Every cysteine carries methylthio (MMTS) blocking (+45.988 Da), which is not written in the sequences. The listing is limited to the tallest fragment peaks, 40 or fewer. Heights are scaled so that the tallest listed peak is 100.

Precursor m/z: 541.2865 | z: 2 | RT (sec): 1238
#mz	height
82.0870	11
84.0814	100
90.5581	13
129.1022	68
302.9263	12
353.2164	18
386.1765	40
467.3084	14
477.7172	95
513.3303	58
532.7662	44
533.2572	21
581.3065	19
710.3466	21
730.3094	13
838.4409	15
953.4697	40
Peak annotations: y5 581.31, y6 710.35, y7 838.44, y8 953.47, prec-NH3(2+) 532.77, imm K-NH3 84.08
Top hit: KDKEYGVSR
Est. probability: 0.99
Mods: none | Share of listed intensity explained: 40% | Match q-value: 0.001 | Protein match: ATP-dependent RNA helicase DBP9 (DBP9, Q06218) | Residues: 377-385 | Measured neutral mass: 1080.558 Da | Order taken from the database: Y5-R9

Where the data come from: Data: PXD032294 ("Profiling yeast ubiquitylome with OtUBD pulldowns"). The analysed material came from Saccharomyces cerevisiae. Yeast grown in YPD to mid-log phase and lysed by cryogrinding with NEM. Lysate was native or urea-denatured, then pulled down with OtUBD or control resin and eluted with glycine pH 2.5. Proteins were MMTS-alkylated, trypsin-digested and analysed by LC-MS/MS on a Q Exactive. Recorded for this sample: material: whole cell lysate, affinity pulldown eluate; medium: YPD; time: mid-exponential phase. Proteolytic enzyme: trypsin. Instrument used: Q Exactive.